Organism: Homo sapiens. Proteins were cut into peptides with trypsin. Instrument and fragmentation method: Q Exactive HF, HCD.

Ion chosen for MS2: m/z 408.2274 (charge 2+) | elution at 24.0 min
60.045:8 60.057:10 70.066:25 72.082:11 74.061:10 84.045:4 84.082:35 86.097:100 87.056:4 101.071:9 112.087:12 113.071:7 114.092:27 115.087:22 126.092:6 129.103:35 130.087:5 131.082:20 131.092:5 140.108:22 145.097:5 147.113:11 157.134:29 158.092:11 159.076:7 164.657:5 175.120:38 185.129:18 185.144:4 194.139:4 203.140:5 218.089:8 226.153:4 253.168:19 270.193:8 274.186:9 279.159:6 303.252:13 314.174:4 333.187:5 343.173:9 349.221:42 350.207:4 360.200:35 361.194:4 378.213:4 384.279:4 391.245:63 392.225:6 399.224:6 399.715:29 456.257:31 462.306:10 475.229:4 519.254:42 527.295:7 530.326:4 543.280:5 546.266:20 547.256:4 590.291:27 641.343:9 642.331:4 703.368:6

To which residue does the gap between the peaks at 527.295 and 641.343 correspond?
The interval measures 114.048 and matches asparagine (N), residue mass 114.043.

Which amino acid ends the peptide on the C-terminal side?
R, that is, arginine.

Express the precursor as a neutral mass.
814.440 Da, from (m/z − 1.00728) × 2.

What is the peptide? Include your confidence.
LRADANR
Confidence: 95%
Not ruled out: none

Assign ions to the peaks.
imm. L/I 86.097; imm. N 87.056; imm. R-NH3 112.087; y1-NH3 158.092; y1 175.120; b2-NH3 253.168; b2 270.193; y3-NH3 343.173; y3 360.200; prec-H2O^2 399.224; prec-NH3^2 399.715; b4 456.257; y4 475.229; b5 527.295; y5 546.266; b6 641.343

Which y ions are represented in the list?
y1, y3, y4 and y5.